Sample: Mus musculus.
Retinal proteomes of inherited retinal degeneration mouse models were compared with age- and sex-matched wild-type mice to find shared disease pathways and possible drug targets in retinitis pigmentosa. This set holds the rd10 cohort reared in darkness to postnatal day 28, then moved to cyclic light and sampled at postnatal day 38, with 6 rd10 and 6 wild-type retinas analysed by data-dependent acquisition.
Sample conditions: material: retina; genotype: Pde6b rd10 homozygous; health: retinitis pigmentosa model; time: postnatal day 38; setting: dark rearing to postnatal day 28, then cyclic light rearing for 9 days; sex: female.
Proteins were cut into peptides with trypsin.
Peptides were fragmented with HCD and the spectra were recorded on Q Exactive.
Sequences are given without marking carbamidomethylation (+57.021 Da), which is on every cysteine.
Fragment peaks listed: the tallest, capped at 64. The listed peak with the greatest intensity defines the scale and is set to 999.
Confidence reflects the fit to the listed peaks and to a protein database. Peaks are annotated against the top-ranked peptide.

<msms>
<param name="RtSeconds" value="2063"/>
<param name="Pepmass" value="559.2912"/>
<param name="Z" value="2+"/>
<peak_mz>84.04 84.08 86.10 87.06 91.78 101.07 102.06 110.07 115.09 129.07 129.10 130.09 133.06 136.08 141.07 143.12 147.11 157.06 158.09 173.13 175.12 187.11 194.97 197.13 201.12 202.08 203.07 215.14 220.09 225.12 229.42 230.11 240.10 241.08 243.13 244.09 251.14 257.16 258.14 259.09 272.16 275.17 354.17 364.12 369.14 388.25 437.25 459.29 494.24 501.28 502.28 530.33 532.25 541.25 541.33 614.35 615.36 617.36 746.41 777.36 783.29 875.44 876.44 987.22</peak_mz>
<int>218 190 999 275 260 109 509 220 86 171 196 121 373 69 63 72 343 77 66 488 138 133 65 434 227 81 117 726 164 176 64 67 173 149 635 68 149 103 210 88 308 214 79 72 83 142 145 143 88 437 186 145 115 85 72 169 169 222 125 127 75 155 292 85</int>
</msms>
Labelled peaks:
y1 147.11
y2 275.17
y3 388.25
y4 459.29
y5 530.33
y6 617.36
y7 746.41
y8 875.44
b2 243.13
y1-H2O 129.10
y1-NH3 130.09
y2-H2O 257.16
y2-NH3 258.14
b2-H2O 225.12
b3-H2O 354.17
a1 102.06
a2 215.14
int SAA 230.11
imm E-H2O 84.04
imm K-NH3 84.08
imm L/I 86.10
imm Q 101.07
Putative IDs:
- ELEESAAIQK, 99%
Molecular formula: C47H80N12O19
Intensity explained: 46%
Bonds covered: 8 of 9
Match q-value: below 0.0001
Taxon: Mus musculus
Order taken from the database: E1-L2